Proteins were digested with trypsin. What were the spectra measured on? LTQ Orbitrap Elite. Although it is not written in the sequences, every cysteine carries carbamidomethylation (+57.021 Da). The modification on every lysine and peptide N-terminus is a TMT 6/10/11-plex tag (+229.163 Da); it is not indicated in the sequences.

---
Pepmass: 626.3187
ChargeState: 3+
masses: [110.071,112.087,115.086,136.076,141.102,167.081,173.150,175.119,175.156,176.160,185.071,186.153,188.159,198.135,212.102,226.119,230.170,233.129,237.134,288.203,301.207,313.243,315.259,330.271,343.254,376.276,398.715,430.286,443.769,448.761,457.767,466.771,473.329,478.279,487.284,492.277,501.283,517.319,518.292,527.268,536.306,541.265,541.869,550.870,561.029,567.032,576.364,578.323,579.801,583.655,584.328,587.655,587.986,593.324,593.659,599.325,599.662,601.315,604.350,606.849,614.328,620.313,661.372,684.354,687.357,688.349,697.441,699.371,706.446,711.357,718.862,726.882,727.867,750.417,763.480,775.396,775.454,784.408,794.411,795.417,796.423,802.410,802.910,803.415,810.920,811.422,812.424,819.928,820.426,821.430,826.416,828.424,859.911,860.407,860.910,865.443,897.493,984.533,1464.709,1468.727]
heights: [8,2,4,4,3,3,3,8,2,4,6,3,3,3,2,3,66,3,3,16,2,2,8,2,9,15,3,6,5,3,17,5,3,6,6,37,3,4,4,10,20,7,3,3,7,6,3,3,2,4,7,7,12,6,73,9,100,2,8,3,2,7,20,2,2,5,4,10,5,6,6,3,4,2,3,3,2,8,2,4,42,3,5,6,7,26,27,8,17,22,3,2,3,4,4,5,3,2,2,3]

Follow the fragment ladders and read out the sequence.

Precursor record: m/z 626.3187 | charge 3+ | neutral mass 1875.934 Da.

Starting from water plus a proton (19.018), the y series reads from the C-terminus:
y1 376.276: +357.258 = K(+229.16)
y2 536.306: +160.030 = C(+57.02)
y3 699.371: +163.065 = Y
y4 796.423: +97.052 = P
From the final y ion to the whole peptide (MH+): 1080.52 = residues not identified by this step

b fragments, read from the N-terminus, starting with one proton (1.007):
b1 343.254: +342.247 = L/I with the terminal +229.16
b2 430.286: +87.032 = S
b3 517.319: +87.033 = S
b4 604.350: +87.031 = S
b5 661.372: +57.022 = G

Given the precursor mass, the b ion at 661.372 and the y ion at 796.423 break bonds that are 420.15 apart: residues not identified by this step

Partial sequence: LSSSG[gap 420.15]PYCK. L stands for leucine or isoleucine, which have the same mass.

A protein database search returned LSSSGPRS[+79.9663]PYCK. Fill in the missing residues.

420.15 Da is PRS[+79.9663], whose residues add up to 420.152.
Total: 1875.932 Da calculated, 1875.934 Da from the precursor.

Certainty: 99%
Assigned peaks:
112.087	immonium R-NH3
136.076	immonium Y
230.170	tag ion
315.259	a(1)
343.254	b(1)
376.276	y(1)
398.715	y(4)++
430.286	b(2)
448.761	b(7)-H2O++
457.767	b(7)++
492.277	b(8)-H3PO4++
517.319	b(3)
518.292	y(2)-H2O
536.306	y(2)
541.265	b(8)++
593.659	p-H3PO4+++
604.350	b(4)
620.313	p-H2O+++
661.372	b(5)
699.371	y(3)
718.862	y(11)-H3PO4++
796.423	y(4)
865.443	y(5)-H3PO4
897.493	b(7)-NH3